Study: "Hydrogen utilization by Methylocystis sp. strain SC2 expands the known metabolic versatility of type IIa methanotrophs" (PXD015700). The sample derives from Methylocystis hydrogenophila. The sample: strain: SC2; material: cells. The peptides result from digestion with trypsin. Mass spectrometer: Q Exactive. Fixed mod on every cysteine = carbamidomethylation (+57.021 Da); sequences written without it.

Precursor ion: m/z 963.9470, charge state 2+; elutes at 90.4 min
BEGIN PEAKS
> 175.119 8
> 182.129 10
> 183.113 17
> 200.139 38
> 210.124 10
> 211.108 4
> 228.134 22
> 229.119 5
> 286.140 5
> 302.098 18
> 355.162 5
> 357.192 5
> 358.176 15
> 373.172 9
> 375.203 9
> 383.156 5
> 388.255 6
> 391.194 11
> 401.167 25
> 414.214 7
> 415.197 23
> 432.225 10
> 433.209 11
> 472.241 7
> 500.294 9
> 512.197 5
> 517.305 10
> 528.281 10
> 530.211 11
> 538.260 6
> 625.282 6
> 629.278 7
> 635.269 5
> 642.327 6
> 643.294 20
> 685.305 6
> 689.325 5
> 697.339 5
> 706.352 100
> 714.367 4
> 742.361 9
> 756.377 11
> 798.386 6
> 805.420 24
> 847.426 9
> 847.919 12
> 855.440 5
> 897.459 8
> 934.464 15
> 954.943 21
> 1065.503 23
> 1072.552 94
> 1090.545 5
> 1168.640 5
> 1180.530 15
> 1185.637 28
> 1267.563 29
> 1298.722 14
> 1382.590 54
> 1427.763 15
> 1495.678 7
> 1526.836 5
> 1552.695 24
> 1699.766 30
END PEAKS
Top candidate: QVFGIDSDMEVPAFSER
Certainty: 99%
Modifications: none | Calculated mass: 1925.8829 Da | Share of listed intensity explained: 59% | Bond coverage: 13 of 16 | From protein: Cobaltochelatase subunit CobS (cobS, A0A3G8M6G6) | Precursor neutral mass: 1925.879 Da | Stretches of unproven order: Q1-V2, P12-A13, S15-E16
Annotated peaks:
* 175.12 = y1
* 391.19 = y3
* 538.26 = y4
* 706.35 = y6
* 805.42 = y7
* 934.46 = y8
* 1065.50 = y9
* 1180.53 = y10
* 1267.56 = y11
* 1382.59 = y12
* 1495.68 = y13
* 1552.70 = y14
* 1699.77 = y15
* 228.13 = b2
* 375.20 = b3
* 432.23 = b4
* 689.33 = y6-NH3
* 625.28 = y11-H2O^2+
* 210.12 = b2-H2O
* 211.11 = b2-NH3
* 357.19 = b3-H2O
* 358.18 = b3-NH3
* 414.21 = b4-H2O
* 415.20 = b4-NH3
* 528.28 = b5-NH3
* 642.33 = b6-H2O
* 200.14 = a2
* 954.94 = p-H2O^2+
* 229.12 = int ID
* 286.14 = int GID
* 373.17 = int GIDS
* 433.21 = int FGID